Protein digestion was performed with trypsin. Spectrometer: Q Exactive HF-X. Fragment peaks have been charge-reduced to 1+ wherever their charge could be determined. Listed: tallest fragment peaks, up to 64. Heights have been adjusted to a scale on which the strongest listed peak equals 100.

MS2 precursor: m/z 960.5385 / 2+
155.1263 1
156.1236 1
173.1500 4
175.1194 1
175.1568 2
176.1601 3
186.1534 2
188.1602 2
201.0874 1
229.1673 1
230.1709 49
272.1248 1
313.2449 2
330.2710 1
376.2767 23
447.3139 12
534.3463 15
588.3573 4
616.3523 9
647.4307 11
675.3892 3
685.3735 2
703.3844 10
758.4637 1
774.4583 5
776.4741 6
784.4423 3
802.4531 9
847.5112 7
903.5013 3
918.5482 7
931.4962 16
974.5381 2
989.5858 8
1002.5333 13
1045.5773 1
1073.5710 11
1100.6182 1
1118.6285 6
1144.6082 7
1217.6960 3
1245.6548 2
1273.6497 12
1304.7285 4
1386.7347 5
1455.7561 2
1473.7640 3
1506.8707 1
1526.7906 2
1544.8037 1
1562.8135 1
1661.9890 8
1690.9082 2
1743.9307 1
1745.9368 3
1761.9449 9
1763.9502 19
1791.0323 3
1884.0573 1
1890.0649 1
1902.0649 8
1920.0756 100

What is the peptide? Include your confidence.
(+42.01)-SEK(+229.16)SVEAAAELSAK(+229.16) [very high]

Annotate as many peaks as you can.
internal EA (201.0874), intact tag (230.1709), internal EAA (272.1248), y1 (376.2767), y2 (447.3139), y3 (534.3463), a3 (588.3573), b3 (616.3523), y4 (647.4307), a4 (675.3892), b4-H2O (685.3735), b4 (703.3844), y5-H2O (758.4637), a5 (774.4583), y5 (776.4741), b5-H2O (784.4423), b5 (802.4531), y6 (847.5112), a6 (903.5013), y7 (918.5482), b6 (931.4962), a7 (974.5381), y8 (989.5858), b7 (1002.5333), a8 (1045.5773), b8 (1073.5710), y9-H2O (1100.6182), y9 (1118.6285), b9 (1144.6082), y10 (1217.6960), a10 (1245.6548), b10 (1273.6497), y11 (1304.7285), b11 (1386.7347), b12-H2O (1455.7561), b12 (1473.7640), b13-H2O (1526.7906), b13 (1544.8037), y12 (1661.9890), y13 (1791.0323), parent (1920.0756)